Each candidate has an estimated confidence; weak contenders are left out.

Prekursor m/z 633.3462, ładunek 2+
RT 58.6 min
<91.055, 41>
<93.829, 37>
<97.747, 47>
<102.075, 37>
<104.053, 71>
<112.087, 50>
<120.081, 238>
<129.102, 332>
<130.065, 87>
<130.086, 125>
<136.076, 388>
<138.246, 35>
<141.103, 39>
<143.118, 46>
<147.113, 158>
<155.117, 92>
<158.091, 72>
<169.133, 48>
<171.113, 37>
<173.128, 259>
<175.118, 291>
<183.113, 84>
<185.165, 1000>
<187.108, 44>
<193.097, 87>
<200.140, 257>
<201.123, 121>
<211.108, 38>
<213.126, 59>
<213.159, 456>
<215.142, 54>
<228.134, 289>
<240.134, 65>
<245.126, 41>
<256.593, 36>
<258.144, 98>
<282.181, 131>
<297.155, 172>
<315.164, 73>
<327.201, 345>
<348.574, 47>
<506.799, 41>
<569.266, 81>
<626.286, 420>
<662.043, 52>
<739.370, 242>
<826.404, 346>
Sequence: VINLSLGGSYSR
Chance of being right: 0.99
Mass error: +0.2 ppm
Source protein: Cell wall-associated protease (wprA, A0A0B6AKP5)
Position in protein: 564-575
Organism: Priestia megaterium
Neutral mass: 1264.678 Da
Fragment ions: imm(R-NH3) (112.087), imm(Y) (136.076), internal LG-CO (143.118), y(1)-NH3 (158.091), internal LG (171.113), internal LS-CO (173.128), y(1) (175.118), internal LS-H2O (183.113), a(2) (185.165), internal IN-CO (200.140), internal LS (201.123), b(2) (213.159), internal IN (228.134), internal SLG-H2O (240.134), y(2)-NH3 (245.126), internal SLG (258.144), internal NLS-H2O (297.155), internal NLS (315.164), b(3) (327.201), y(5) (569.266), y(6) (626.286), y(7) (739.370), y(8) (826.404)

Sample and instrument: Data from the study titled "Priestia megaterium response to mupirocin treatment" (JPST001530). The specimen is from Priestia megaterium NBRC 15308 = ATCC 14581. The enzyme used for digestion was trypsin. The instrument in this experiment was Q Exactive.